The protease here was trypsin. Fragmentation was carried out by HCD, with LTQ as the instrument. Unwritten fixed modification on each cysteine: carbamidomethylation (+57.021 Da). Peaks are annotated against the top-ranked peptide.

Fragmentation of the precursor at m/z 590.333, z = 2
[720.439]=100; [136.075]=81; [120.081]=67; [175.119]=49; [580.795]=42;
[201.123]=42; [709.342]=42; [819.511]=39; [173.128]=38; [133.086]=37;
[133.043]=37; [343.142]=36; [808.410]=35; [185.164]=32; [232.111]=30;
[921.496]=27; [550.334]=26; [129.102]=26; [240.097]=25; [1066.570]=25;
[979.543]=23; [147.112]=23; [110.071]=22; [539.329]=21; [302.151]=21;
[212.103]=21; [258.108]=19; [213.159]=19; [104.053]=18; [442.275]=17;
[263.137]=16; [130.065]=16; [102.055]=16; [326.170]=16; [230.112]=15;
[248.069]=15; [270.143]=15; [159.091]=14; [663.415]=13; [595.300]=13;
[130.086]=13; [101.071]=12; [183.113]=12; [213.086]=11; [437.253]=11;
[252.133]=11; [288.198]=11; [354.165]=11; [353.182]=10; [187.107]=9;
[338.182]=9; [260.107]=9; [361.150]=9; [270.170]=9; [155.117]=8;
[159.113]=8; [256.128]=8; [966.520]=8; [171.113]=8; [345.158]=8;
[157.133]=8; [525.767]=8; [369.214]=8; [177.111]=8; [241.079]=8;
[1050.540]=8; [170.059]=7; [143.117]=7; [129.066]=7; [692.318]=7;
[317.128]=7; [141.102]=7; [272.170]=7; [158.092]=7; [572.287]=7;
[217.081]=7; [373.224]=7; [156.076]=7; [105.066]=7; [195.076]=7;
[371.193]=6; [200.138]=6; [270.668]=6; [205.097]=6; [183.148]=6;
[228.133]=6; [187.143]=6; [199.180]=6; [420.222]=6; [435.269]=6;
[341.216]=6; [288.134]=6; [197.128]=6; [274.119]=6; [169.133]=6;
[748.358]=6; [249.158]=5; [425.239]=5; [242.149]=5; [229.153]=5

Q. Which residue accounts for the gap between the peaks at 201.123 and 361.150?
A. The gap equals 160.027 and corresponds to cysteine (C) with carbamidomethylation, which has a residue mass of 160.031.

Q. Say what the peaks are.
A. 175.119 -> y1+ +R; 338.182 -> y2+ +Y; 437.253 -> y3+ +V; 550.334 -> y4+ +I; 663.415 -> y5+ +I; 720.439 -> y6+ +G; 819.511 -> y7+ +V; 979.543 -> y8+ +C; 1066.570 -> y9+ +S; 201.123 -> b2+ +IS; 361.150 -> b3+ +C; 158.092 -> y1-NH3+; 420.222 -> y3-NH3+; 183.113 -> b2-H2O+; 343.142 -> b3-H2O+; 173.128 -> a2+; 317.128 -> CVG internal; 133.043 -> imm(C(cam)); 136.075 -> imm(Y)

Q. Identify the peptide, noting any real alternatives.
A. ISCVGIIVYR, 99%

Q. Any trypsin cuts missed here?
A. No site was missed.

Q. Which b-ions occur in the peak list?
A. b2 and b3.

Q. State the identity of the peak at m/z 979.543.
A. At m/z 979.543: y8+, corresponding to the last 8 residues (CVGIIVYR), charge 1+.